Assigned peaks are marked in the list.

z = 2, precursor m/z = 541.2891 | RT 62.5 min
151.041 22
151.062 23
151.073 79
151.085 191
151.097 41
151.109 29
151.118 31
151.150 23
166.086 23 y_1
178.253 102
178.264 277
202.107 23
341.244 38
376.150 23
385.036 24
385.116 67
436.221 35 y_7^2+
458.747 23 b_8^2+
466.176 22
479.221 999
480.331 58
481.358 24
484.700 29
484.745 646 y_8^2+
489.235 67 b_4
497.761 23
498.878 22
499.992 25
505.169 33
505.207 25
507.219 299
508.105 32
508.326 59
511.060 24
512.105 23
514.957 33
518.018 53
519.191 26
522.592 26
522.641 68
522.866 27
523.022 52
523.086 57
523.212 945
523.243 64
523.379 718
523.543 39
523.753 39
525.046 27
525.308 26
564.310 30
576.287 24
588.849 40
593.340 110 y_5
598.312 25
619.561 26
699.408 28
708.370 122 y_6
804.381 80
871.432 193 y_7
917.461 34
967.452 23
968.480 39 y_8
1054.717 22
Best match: LPYDLRASF (prob. 0.80) / LPYDLWFK (prob. 0.20)
The fragments do not clearly separate these candidates.
Precursor neutral mass: 1080.564 Da

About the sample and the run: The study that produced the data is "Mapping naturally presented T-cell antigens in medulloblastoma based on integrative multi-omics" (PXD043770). Sample species: Homo sapiens. Recorded for this sample: material: brain tumor tissue; clinical group: medulloblastoma; extract: HLA class I immunoprecipitation (W6/32). Undigested sample; no protease applied. MS2 spectra: CID, acquired on Orbitrap Fusion Lumos.